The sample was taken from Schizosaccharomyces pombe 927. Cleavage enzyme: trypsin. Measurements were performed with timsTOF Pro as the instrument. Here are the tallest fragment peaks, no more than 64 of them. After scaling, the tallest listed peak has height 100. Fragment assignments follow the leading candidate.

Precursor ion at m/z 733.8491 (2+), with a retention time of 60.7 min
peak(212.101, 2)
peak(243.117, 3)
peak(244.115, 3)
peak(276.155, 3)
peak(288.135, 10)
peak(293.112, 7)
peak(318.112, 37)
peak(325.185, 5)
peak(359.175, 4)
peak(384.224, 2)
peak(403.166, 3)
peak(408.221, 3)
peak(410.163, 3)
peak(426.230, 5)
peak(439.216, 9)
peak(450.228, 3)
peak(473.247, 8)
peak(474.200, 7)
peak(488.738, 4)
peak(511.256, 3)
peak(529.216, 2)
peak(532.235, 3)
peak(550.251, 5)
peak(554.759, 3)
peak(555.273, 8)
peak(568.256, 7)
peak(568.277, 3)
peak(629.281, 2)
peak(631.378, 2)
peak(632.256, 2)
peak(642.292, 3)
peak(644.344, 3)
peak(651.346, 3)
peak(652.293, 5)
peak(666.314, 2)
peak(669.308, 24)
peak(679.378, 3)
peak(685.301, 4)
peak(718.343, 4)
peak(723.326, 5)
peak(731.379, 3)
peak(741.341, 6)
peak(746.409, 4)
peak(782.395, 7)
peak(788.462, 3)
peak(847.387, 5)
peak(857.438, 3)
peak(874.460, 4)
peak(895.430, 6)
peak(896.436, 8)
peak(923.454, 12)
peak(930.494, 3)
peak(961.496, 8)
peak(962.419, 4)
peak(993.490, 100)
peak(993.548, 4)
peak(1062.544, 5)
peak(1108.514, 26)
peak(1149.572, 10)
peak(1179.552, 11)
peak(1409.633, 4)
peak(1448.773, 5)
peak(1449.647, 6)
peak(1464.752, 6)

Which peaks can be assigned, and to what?
y8 at 993.490 | int. MAD at 318.112 | y9 at 1108.514 | y5 at 669.308 | y10 at 1179.552 | b3 at 288.135 | y3 at 439.216 | y7 at 896.436 | int. PNLTE at 555.273 | y6 at 782.395 | y4 at 568.256 | b5 at 474.200 | int. EY at 293.112 | y4-H2O at 550.251 | int. PNL at 325.185 | b4 at 359.175 | int. PNLTEY at 718.343 | y8-NH3^2+ at 488.738 | b7 at 685.301 | y9^2+ at 554.759 | y2 at 276.155 | int. PN at 212.101

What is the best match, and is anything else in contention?
GVMADPNLTEYEK
Est. probability: 0.99

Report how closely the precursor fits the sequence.
theoretical_mz=733.8452; error=+5.3 ppm.